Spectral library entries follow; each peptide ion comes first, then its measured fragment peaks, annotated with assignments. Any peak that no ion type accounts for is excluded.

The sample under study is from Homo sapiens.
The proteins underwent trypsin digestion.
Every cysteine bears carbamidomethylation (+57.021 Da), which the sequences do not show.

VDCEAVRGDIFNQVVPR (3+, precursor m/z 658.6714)
1002.439:100 b9
470.310:88 y4
712.415:81 y6
598.370:53 y5
371.243:52 y3
255.148:49 y2-NH3
272.173:42 y2
880.955:41 y15 2+ isotope
859.482:36 y7
361.121:32 int. CEA
1115.521:30 b10
937.972:27 y16 2+
476.148:24 int. DCEA
405.113:24 int. DCE
290.083:23 int. CE
880.456:21 y15 2+
735.917:20 y13 2+
1144.620:19 y10
581.344:18 y5-NH3
342.180:17 int. NQV
695.388:16 y6-NH3
375.138:15 b3
973.568:15 y8 isotope
972.564:14 y8
1283.698:13 y11-NH3
929.451:13 y16-NH3 2+
575.215:12 b5
871.947:11 y15-NH3 2+
390.178:10 int. FNQ
842.462:10 y7-NH3
984.431:9 b9-H2O
262.087:8 int. CE-CO
Conf.: almost certain

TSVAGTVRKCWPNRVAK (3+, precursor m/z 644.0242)
822.459:100 y14 2+ isotope
821.958:84 y14 2+
684.420:70 y6
786.939:64 y13 2+ isotope
871.488:63 y15 2+
786.437:56 y13 2+
667.395:37 y6-NH3
1030.538:35 y8
915.007:27 y16 2+
813.950:27 y14-NH3 2+ isotope
1158.634:25 y9
870.501:23 y7
813.446:21 y14-NH3 2+
777.922:19 y13-NH3 2+
587.366:12 y5
862.477:12 y15-H2O 2+
329.183:12 int. VAGT
Conf.: almost certain

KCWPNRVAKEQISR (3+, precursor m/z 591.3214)
649.374:100 y11 2+
742.411:73 y12 2+
822.929:68 y13 2+ isotope
822.428:59 y13 2+
831.467:58 y7
760.430:45 y6
503.299:39 y4
640.861:38 y11-NH3 2+
931.536:34 y8 isotope
930.540:34 y8
632.348:30 y5
813.919:27 y13-NH3 2+
272.109:24 b2-NH3
289.130:24 b2
733.905:24 y12-NH3 2+
467.275:23 int. PNRV
1280.717:23 y11-NH3
485.284:20 y4-H2O
375.233:19 y3
357.223:18 y3-H2O
416.236:16 y7 2+
554.284:14 int. WPNR
475.207:14 b3
600.843:14 y10 2+
447.223:13 a3
814.442:12 y7-NH3
Conf.: almost certain